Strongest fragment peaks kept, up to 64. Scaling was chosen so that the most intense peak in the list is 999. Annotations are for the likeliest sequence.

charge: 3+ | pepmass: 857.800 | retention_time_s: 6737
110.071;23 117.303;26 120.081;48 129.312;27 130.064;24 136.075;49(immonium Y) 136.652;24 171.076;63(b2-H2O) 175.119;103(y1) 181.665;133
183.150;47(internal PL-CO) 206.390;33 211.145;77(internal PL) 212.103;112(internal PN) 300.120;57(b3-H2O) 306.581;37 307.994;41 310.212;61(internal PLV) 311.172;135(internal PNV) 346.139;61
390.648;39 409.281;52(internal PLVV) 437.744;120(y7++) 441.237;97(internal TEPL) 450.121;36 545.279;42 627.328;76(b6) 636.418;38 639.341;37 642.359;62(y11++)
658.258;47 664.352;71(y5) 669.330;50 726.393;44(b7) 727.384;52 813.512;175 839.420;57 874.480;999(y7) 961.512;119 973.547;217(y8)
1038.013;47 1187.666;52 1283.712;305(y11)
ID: STEPLVVGAVAYTPNVVPIW[Trp->Kynurenin]EGIR
P(correct): 35%

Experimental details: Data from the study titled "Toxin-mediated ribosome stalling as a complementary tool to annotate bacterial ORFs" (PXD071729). The sample was sourced from Mycobacterium tuberculosis H37Rv. The protease here was trypsin. Acquired on Orbitrap Eclipse.